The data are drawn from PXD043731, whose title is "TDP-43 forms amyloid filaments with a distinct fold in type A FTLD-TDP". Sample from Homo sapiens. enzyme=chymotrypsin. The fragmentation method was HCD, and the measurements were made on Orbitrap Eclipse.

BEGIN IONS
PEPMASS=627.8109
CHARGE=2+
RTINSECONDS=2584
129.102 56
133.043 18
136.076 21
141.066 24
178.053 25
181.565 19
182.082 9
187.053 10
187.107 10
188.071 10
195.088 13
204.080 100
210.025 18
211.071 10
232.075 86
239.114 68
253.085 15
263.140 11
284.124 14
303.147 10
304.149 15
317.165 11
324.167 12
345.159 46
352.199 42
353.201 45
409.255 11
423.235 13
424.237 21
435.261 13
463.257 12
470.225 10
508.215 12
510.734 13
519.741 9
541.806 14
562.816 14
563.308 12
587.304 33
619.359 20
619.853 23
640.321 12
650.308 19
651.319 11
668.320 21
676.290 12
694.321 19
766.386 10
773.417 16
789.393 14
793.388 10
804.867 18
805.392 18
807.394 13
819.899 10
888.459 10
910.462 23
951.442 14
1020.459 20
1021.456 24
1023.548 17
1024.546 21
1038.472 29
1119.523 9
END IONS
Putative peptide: C[Carbamidomethyl]AIVSHPADSVV
Estimated confidence: highly likely
Alternative assignments: none close
Mods: carbamidomethylation on C1; Calculated mass: 1253.6074 Da; Share of listed intensity explained: 43%; From protein: Solute carrier family 25 member 3 (SLC25A3, Q00325); Order taken from the database: C1-A2, V4-H6, P7-D9
Labelled peaks:
a2	204.080
b2	232.075
b3	345.159
y6	587.304
b10	1038.472
b10-18 iso1	1021.456
y9	910.462
b6	668.320
y10 iso1	1024.546
b10-18	1020.459
b6-18	650.308
a1	133.043
y10	1023.548
b9	951.442
internal PAD	284.124
b10-18^2	510.734
a6	640.321
internal VSH	324.167
a3	317.165
internal PADSV	470.225
y8-18	793.388
b11-18	1119.523
b10^2	519.741